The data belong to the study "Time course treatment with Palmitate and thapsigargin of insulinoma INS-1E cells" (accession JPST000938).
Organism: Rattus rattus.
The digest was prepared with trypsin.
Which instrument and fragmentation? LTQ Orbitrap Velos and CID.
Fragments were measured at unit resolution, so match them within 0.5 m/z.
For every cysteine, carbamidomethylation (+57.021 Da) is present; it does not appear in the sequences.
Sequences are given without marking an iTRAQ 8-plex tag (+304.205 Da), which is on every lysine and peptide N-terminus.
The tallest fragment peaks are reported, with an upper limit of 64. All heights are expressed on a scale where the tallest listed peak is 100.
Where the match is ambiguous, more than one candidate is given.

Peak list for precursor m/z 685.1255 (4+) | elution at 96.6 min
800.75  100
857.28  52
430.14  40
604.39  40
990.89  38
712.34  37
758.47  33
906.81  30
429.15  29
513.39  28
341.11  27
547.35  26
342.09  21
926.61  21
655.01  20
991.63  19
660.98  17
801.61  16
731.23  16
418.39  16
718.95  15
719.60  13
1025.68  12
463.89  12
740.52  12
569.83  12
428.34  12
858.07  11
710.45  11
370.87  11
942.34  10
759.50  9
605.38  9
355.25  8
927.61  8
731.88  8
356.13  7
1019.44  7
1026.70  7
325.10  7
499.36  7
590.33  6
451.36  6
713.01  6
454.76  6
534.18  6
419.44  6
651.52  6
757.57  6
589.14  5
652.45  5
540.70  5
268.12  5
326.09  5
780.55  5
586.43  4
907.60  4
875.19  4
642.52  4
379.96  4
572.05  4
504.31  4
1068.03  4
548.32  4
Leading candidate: LEGPGPAVLYQEVDEAIHQLVR - very high
Formula: C116[13C]7H197N32[15N]O37
Mass error: -0.9 ppm
Bond coverage: 10 of 21
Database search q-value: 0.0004
Precursor neutral mass: 2736.473 Da
Fragment annotation:
800.75  100 y13 2+
857.28  52 y14 2+
430.14  40 unknown
604.39  40 b3
990.89  38 y17 2+
712.34  37 y19 3+
758.47  33 b5
906.81  30 y15 2+
429.15  29 unknown
513.39  28 b8 2+
341.11  27 unknown
547.35  26 b2
342.09  21 unknown
926.61  21 b7
655.01  20 y11 2+
991.63  19 unknown
660.98  17 y17 3+
801.61  16 unknown
731.23  16 y20 3+
418.39  16 b1
718.95  15 y12 2+
719.60  13 unknown
1025.68  12 b8
463.89  12 unknown
740.52  12 b5-H2O
569.83  12 unknown
428.34  12 b6 2+
858.07  11 unknown
710.45  11 unknown
370.87  11 unknown
942.34  10 y16 2+
759.50  9 b5 isotope
605.38  9 b3 isotope
355.25  8 unknown
927.61  8 b7 isotope
731.88  8 unknown
356.13  7 unknown
1019.44  7 unknown
1026.70  7 b8 isotope
325.10  7 unknown
499.36  7 unknown
590.33  6 unknown
451.36  6 unknown
713.01  6 unknown
454.76  6 unknown
534.18  6 unknown
419.44  6 b1 isotope
651.52  6 unknown
757.57  6 unknown
589.14  5 unknown
652.45  5 unknown
540.70  5 unknown
268.12  5 unknown
326.09  5 unknown
780.55  5 unknown
586.43  4 b3-H2O
907.60  4 unknown
875.19  4 unknown
642.52  4 unknown
379.96  4 unknown
572.05  4 unknown
504.31  4 unknown
1068.03  4 unknown
548.32  4 b2 isotope